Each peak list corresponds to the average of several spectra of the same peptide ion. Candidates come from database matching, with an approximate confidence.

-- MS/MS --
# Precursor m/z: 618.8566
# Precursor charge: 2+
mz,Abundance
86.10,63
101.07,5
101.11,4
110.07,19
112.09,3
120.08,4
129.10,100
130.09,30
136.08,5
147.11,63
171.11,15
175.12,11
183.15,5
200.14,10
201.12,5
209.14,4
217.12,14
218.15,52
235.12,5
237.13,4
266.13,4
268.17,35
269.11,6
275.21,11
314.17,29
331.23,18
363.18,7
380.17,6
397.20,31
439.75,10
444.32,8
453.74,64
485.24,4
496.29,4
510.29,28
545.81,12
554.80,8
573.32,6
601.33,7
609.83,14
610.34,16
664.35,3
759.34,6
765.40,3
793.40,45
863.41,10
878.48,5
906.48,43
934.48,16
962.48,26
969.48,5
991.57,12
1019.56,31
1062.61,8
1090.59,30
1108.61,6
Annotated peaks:
mz,ion
147.11,y1 +K
218.15,y2 +A
331.23,y3 +L
444.32,y4 +I
237.13,b2 +HV
664.35,b6
793.40,b7 +E
397.20,b7^2
906.48,b8 +I
453.74,b8^2
1019.56,b9 +L
510.29,b9^2
1090.59,b10 +A
545.81,b10^2
129.10,y1-H2O
130.09,y1-NH3
200.14,y2-H2O
201.12,y2-NH3
209.14,a2
765.40,a7
878.48,a8
991.57,a9
1062.61,a10
314.17,internal AEI
86.10,imm. L/I
101.11,imm. K
110.07,imm. H
112.09,imm. R-NH3
First choice: HVREAAEILAK, 99%
Mods: none | Calculated monoisotopic mass: 1235.6986 Da | Explained intensity: 73% | Bond coverage: 6 of 10 | Order taken from the database: H1-V2, R3-A6

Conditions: The specimen is from Escherichia coli. The method of fragmentation was HCD.